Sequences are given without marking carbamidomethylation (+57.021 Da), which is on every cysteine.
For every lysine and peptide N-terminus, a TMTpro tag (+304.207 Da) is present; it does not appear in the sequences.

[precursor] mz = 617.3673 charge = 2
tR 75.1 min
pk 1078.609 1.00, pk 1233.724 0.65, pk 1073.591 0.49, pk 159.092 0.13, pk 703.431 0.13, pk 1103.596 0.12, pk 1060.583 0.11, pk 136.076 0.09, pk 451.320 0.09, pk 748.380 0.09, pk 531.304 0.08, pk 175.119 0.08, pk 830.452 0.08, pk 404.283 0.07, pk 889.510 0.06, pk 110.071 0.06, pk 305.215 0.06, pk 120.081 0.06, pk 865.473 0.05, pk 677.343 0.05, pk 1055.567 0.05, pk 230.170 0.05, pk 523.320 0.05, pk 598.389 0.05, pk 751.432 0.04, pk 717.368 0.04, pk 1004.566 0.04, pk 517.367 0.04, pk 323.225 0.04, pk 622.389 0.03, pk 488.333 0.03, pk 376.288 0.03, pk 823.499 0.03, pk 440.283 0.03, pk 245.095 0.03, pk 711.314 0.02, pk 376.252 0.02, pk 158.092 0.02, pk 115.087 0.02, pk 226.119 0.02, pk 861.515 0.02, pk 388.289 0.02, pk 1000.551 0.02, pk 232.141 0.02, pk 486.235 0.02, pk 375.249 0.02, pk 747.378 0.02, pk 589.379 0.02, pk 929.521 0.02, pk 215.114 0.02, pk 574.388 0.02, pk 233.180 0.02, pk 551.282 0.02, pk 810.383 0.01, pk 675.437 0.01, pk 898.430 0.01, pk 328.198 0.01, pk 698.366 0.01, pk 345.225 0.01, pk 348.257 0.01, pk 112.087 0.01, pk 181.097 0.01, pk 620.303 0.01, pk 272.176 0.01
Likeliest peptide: VIGEWIGR
Estimated confidence: high
Elemental formula: C51[13C]7H93N13[15N]2O14; Calculated monoisotopic mass: 1232.7202 Da; Mass error: -0.1 ppm; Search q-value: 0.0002; Precursor neutral mass: 1232.720 Da; Order not shown by the fragments: none
Explained peaks: 112.087 is R-NH3 immonium, 158.092 is y1-NH3, 159.092 is W immonium, 175.119 is y1, 215.114 is y2-NH3, 232.141 is y2, 305.215 is intact tag, 328.198 is y3-NH3, 345.225 is y3, 376.288 is a1, 404.283 is b1, 517.367 is b2, 531.304 is y4, 574.388 is b3, 675.437 is a4, 703.431 is b4, 717.368 is y6, 830.452 is y7, 861.515 is a5, 889.510 is b5, 1233.724 is precursor

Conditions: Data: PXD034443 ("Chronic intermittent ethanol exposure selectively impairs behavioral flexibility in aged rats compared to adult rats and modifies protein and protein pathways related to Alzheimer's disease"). The sample originates from Rattus norvegicus. Sample details: material: hippocampus; time: young adult (8 weeks old at start); tmt mix: ethanol gavage and water gavage rats; fraction: 11. Proteins were proteolysed with trypsin. MS used: Q Exactive HF.